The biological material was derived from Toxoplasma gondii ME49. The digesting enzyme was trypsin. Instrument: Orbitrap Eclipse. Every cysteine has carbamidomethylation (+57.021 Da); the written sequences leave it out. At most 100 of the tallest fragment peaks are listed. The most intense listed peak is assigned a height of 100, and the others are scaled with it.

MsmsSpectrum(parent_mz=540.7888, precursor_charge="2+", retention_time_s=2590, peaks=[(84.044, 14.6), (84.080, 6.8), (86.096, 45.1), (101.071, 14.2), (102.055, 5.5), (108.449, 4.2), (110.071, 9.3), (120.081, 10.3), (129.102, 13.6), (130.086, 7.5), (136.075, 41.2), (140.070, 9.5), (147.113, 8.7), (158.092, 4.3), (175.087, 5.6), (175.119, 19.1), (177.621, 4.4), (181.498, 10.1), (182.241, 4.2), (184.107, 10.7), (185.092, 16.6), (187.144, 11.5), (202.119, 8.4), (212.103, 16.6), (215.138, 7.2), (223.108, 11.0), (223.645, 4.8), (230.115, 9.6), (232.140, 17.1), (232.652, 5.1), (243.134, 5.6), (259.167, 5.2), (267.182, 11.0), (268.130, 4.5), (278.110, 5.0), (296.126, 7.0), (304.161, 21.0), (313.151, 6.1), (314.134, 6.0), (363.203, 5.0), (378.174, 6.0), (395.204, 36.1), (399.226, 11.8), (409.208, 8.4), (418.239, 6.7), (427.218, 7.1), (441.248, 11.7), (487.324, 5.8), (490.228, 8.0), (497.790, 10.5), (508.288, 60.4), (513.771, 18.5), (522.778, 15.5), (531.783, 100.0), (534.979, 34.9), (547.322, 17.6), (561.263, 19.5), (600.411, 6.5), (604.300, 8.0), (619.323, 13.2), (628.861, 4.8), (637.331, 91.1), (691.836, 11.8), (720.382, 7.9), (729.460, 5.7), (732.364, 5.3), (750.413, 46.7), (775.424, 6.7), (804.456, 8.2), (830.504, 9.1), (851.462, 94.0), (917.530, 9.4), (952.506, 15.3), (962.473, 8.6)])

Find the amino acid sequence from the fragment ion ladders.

The neutral mass is 1079.563 Da for the 2+ precursor at m/z 540.7888.

We read the y series from the C-terminus, starting from water plus a proton (19.018):
y1 175.119: +156.101 = R
y2 232.140: +57.021 = G
y3 395.204: +163.064 = Y
y4 508.288: +113.084 = L/I
y5 637.331: +129.043 = E
y6 750.413: +113.082 = L/I
y7 851.462: +101.049 = T
y8 952.506: +101.044 = T
What is left from the last y ion to MH+: 128.06 = Q

For the matched peptide, QTTLELYGR, the calculated mass is 1079.561 Da. Note that the steps do not separate L from I.

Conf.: 99%
Fragment annotation:
84.044 imm. E-H2O
86.096 imm. L/I
101.071 a1
102.055 imm. E
136.075 imm. Y
158.092 y1-NH3
175.119 y1
187.144 internal TL-CO
202.119 a2
212.103 b2-H2O
215.138 internal TL
230.115 b2
232.140 y2
243.134 internal LE
313.151 b3-H2O
314.134 b3-NH3
378.174 y3-NH3
395.204 y3
427.218 b4-NH3
508.288 y4
531.783 parent-H2O²⁺
619.323 y5-H2O
637.331 y5
750.413 y6
851.462 y7
952.506 y8